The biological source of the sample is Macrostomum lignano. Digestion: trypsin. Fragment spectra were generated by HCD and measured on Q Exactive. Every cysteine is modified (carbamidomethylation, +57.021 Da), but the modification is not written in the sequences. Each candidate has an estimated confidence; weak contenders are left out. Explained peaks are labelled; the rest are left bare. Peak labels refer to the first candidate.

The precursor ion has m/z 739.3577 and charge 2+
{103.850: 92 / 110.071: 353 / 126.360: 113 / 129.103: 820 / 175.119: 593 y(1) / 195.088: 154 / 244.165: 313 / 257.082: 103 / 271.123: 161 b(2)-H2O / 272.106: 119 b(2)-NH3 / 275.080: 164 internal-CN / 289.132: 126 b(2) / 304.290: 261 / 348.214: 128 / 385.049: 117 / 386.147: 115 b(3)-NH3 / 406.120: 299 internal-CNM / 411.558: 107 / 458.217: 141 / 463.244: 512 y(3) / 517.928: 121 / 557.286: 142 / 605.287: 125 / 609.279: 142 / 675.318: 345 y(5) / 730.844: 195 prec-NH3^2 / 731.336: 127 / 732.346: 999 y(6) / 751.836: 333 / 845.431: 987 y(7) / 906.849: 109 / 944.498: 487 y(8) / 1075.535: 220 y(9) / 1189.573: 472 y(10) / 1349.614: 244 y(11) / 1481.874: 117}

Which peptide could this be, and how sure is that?
KCNMVLGPDCKR, probability 0.99

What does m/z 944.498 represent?
The signal at m/z 944.498 corresponds to y(8), namely the last 8 residues (VLGPDCKR), charge 1+.

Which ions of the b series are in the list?
b2.

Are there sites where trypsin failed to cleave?
The number of missed sites is 2: after K1 and K11.

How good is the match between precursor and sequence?
Against the calculated m/z of 739.3573, the error is +0.6 ppm.